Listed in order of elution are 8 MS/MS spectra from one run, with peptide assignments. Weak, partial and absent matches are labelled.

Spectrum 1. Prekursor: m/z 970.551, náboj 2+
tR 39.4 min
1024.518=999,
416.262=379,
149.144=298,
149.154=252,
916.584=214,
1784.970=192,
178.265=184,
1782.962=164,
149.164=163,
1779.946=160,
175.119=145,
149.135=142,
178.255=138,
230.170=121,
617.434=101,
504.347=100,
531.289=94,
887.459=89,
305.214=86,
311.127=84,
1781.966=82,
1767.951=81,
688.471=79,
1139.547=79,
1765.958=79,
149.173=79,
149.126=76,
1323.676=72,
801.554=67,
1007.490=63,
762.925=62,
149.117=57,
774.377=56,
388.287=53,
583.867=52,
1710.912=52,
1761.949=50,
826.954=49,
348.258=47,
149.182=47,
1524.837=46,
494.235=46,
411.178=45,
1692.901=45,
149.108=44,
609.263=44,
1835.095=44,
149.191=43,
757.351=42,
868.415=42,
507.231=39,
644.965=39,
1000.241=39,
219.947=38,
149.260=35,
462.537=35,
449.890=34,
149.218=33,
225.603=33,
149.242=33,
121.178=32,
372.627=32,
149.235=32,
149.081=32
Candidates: {"K[TMTpro]ALAIDHLNEDQLR": 0.50, "[TMTpro]-KALAIDHLNEDQLR": 0.45}
Measured neutral mass: 1939.087 Da
Marked peaks (best match):
175.119	y1
416.262	y3
531.289	y4
774.377	y6
887.459	y7
1024.518	y8
1139.547	y9
1323.676	y11
504.347	b2
617.434	b3
688.471	b4
801.554	b5
916.584	b6
583.867	b8²⁺
1524.837	b11
762.925	b11²⁺
826.954	b12²⁺
1765.958	b13
757.351	y6-NH3
1007.490	y8-NH3
494.235	internal HLNE
305.214	tag ion

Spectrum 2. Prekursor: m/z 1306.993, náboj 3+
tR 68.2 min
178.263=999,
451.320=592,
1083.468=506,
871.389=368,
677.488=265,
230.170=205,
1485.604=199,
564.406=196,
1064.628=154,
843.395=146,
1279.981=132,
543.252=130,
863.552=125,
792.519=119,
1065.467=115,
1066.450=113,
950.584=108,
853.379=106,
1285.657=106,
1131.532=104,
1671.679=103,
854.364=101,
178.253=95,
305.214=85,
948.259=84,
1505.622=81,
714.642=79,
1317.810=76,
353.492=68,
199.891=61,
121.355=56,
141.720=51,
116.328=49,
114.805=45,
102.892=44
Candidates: {"QREEQAEPDGTEDADK[TMTpro]SAYLM[Oxidation]GLNSADLLK[TMTpro]": 0.90}
Modifications: a TMTpro tag on K16, oxidation on M21 and a TMTpro tag on K30
Share of listed intensity explained: 64%
Bond coverage: 13 of 29
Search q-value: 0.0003
Measured neutral mass: 3917.957 Da
Marked peaks:
451.320	y1
564.406	y2
677.488	y3
792.519	y4
863.552	y5
950.584	y6
1064.628	y7
543.252	b4
871.389	b7
1083.468	b9
1485.604	b13
1671.679	b15
1131.532	b18²⁺
853.379	b7-H2O
854.364	b7-NH3
1065.467	b9-H2O
1066.450	b9-NH3
843.395	a7
1285.657	precursor-CH4SO³⁺
305.214	tag ion

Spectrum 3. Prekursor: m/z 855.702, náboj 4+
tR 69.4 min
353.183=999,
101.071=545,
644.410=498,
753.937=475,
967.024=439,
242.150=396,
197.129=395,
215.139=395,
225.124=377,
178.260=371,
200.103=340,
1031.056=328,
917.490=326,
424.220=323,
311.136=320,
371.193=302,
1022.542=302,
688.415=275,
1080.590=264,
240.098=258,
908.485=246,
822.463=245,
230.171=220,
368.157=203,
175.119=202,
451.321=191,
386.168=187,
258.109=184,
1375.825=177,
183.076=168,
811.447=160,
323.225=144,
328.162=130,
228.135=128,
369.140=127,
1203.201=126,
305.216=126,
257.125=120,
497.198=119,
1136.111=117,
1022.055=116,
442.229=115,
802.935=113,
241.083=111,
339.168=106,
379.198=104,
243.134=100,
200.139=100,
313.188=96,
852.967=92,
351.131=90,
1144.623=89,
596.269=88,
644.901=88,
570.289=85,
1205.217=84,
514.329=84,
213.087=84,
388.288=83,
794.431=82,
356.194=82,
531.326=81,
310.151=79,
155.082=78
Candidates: {"ELQAQLQEQQVQVEM[Oxidation]DMSK[TMTpro]PDLTAALR": 0.90}
Modifications: oxidation on M15 and a TMTpro tag on K19
Share of listed intensity explained: 46%
Bond coverage: 11 of 26
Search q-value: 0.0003
Measured neutral mass: 3418.779 Da
Marked peaks:
175.119	y1
531.326	y5
644.410	y6
644.901	y9²⁺
1375.825	y10
688.415	y10²⁺
753.937	y11²⁺
811.447	y12²⁺
243.134	b2
371.193	b3
442.229	b4
570.289	b5
802.935	y12-NH3²⁺
225.124	b2-H2O
353.183	b3-H2O
424.220	b4-H2O
215.139	a2
313.188	internal LQA
328.162	internal QAQ
356.194	internal QQV
368.157	internal QEQ-H2O
386.168	internal QEQ
101.071	imm(Q)
305.216	tag ion

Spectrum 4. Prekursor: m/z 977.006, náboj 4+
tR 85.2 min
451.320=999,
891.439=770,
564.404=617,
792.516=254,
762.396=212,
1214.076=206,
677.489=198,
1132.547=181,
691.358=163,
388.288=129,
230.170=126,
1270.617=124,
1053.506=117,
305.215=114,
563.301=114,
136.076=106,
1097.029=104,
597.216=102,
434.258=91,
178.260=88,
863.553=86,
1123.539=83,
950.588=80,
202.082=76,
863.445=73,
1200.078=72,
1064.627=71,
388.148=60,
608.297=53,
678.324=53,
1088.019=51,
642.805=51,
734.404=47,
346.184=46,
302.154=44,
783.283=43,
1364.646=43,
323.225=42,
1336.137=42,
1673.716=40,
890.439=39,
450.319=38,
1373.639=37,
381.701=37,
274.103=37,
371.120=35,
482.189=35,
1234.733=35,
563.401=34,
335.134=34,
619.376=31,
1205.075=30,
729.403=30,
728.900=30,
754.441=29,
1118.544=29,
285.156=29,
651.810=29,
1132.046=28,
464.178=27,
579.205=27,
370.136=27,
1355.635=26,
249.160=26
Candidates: {"[TMTpro]-EEQAEPDGTEDAD[Dehydrated]K[TMTpro]SAYLMGLNSADLLK[TMTpro]": 0.20, "[TMTpro]-EEQAEPD[Dehydrated]GTEDADK[TMTpro]SAYLMGLNSADLLK[TMTpro]": 0.20, "[TMTpro]-EEQAEPDGTED[Dehydrated]ADK[TMTpro]SAYLMGLNSADLLK[TMTpro]": 0.20, "[TMTpro]-EEQAEPDGT[Dehydrated]EDADK[TMTpro]SAYLMGLNSADLLK[TMTpro]": 0.15, "something else": 0.25}
Measured neutral mass: 3903.995 Da
Marked peaks (best match):
451.320	y1
564.404	y2
677.489	y3
792.516	y4
863.553	y5
950.588	y6
1064.627	y7
1234.733	y9
434.258	b1
563.301	b2
691.358	b3
762.396	b4
891.439	b5
1673.716	b13
1053.506	b14²⁺
1097.029	b15²⁺
1132.547	b16²⁺
1214.076	b17²⁺
1270.617	b18²⁺
1336.137	b19²⁺
1364.646	b20²⁺
1088.019	b15-H2O²⁺
1123.539	b16-H2O²⁺
1205.075	b17-H2O²⁺
1355.635	b20-H2O²⁺
734.404	a4
863.445	a5
202.082	internal NS
274.103	internal DGT
285.156	internal GLN
302.154	internal LMG
388.148	internal NSAD
754.441	internal K[TMTpro]SAY
136.076	imm(Y)
305.215	tag ion

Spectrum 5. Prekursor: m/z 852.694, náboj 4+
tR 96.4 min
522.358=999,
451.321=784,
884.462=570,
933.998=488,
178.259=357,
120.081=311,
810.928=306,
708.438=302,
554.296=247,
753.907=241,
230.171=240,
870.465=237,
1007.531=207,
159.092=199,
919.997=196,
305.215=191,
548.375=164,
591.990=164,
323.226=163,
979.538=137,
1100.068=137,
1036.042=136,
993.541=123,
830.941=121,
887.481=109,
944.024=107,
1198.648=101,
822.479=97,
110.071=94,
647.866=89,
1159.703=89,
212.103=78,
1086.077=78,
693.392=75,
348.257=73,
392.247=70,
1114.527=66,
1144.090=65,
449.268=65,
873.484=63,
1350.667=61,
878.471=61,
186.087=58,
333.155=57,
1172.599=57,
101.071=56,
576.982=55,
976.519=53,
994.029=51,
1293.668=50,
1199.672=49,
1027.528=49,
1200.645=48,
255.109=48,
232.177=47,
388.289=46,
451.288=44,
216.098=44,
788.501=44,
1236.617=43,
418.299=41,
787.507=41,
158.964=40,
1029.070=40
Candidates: {"[TMTpro]-SGPFGQIFRPDNFVFGQ[Deamidated]SGAGNNWAK[TMTpro]": 0.50, "[TMTpro]-SGPFGQIFRPDNFVFGQSGAGNNWAK[TMTpro] picked at isotope +1": 0.25, "something else": 0.25}
Measured neutral mass: 3406.747 Da
Marked peaks (best match):
451.321	y1
522.358	y2
708.438	y3
822.479	y4
993.541	y6
392.247	b1
449.268	b2
693.392	b4
878.471	b6
647.866	b9²⁺
753.907	b11²⁺
810.928	b12²⁺
884.462	b13²⁺
933.998	b14²⁺
1007.531	b15²⁺
1036.042	b16²⁺
1172.599	b19²⁺
1236.617	b21²⁺
1350.667	b23²⁺
976.519	y6-NH3
1027.528	b16-NH3²⁺
186.087	internal GQ
216.098	internal SGA
333.155	internal FGQ
101.071	imm(Q)
120.081	imm(F)
159.092	imm(W)
305.215	tag ion

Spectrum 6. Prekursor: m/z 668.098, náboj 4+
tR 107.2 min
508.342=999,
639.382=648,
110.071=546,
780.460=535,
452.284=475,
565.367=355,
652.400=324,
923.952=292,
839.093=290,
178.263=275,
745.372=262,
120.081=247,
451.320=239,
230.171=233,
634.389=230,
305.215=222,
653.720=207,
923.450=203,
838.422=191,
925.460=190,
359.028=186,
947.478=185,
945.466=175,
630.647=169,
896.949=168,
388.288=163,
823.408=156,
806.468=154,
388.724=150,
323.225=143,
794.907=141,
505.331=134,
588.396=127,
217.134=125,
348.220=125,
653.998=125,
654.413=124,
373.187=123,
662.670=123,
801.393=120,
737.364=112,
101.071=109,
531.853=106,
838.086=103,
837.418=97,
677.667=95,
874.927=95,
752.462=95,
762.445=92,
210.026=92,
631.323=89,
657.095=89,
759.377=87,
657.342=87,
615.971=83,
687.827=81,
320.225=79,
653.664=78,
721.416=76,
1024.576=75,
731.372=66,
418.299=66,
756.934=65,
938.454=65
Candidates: {"[TMTpro]-FLSQPFQVAEVFTGHMGK[TMTpro] with a calcium ion in place of two protons (+37.947 Da); the site is not settled": 0.90}
Measured neutral mass: 2668.363 Da
Marked peaks:
451.320	y1
508.342	y2
639.382	y3
388.724	y4²⁺
759.377	y11²⁺
823.408	y12²⁺
945.466	y14²⁺
630.647	y14³⁺
452.284	b1
565.367	b2
652.400	b3
780.460	b4
1024.576	b6
634.389	b3-H2O
762.445	b4-H2O
752.462	a4
373.187	internal QPF
101.071	imm(Q)
110.071	imm(H)
120.081	imm(F)
305.215	tag ion

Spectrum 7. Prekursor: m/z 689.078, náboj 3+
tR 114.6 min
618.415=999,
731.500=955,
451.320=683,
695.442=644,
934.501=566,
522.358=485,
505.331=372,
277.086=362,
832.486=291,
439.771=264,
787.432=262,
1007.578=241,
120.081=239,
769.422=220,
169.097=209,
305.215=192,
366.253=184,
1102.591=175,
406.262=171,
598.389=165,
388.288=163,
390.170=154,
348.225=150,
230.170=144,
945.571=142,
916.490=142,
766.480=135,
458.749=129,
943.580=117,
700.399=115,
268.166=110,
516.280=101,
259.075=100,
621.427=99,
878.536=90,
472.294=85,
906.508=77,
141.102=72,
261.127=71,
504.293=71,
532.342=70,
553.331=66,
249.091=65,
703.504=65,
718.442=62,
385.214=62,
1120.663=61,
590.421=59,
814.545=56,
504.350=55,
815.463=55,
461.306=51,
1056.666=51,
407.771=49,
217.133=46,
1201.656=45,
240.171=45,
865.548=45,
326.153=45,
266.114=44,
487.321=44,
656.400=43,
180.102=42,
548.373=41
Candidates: {"[TMTpro]-TVLIM[Oxidation]ELINN[Ammonia-loss]VAK[TMTpro]": 0.55, "[TMTpro]-TVLIM[Oxidation]ELIN[Ammonia-loss]NVAK[TMTpro]": 0.20, "something else": 0.25}
Measured neutral mass: 2064.212 Da
Marked peaks (best match):
451.320	y1
522.358	y2
621.427	y3
718.442	y4
832.486	y5
945.571	y6
406.262	b1
505.331	b2
618.415	b3
731.500	b4
878.536	b5
1007.578	b6
1120.663	b7
504.350	y2-H2O
815.463	y5-NH3
487.321	b2-H2O
943.580	b6-CH4SO
1056.666	b7-CH4SO
590.421	a3
703.504	a4
249.091	internal M[Oxidation]E-CO
259.075	internal M[Oxidation]E-H2O
261.127	internal IM[Oxidation]
277.086	internal M[Oxidation]E
390.170	internal IM[Oxidation]E
305.215	tag ion

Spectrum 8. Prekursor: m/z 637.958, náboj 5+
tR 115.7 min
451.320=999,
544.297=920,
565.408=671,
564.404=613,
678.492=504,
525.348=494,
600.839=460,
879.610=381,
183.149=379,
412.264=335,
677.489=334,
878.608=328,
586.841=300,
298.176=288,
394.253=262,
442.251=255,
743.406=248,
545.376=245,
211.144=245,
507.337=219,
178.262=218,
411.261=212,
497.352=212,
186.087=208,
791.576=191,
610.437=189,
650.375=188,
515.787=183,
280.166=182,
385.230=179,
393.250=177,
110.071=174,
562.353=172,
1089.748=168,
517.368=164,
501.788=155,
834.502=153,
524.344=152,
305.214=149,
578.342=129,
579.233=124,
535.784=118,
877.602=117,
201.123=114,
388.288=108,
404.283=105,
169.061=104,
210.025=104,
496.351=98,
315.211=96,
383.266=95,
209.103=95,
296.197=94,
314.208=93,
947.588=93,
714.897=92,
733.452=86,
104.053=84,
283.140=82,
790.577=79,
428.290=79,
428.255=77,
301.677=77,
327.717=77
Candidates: {"[TMTpro]-VIHDNFGIVEGLMTTVHAITAT[Dehydrated]QK[TMTpro]": 0.75, "[TMTpro]-VIHDNFGIVEGLMTTVHAIT[Dehydrated]ATQK[TMTpro]": 0.15}
Measured neutral mass: 3184.754 Da
Marked peaks (best match):
451.320	y1
733.452	y4
834.502	y5
947.588	y6
578.342	y8²⁺
404.283	b1
517.368	b2
327.717	b3²⁺
385.230	b4²⁺
442.251	b5²⁺
515.787	b6²⁺
544.297	b7²⁺
600.839	b8²⁺
650.375	b9²⁺
714.897	b10²⁺
743.406	b11²⁺
562.353	y2-NH3
535.784	b7-NH3²⁺
283.140	internal AT[Dehydrated]Q
104.053	imm(M)
110.071	imm(H)
305.214	tag ion

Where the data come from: Biological source: Mus musculus. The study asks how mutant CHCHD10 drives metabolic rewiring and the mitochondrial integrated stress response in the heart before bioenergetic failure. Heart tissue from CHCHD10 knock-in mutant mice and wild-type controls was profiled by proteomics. The sample: material: heart. Proteolytic enzyme: trypsin. The fragmentation method was HCD, and the measurements were made on Orbitrap Fusion Lumos.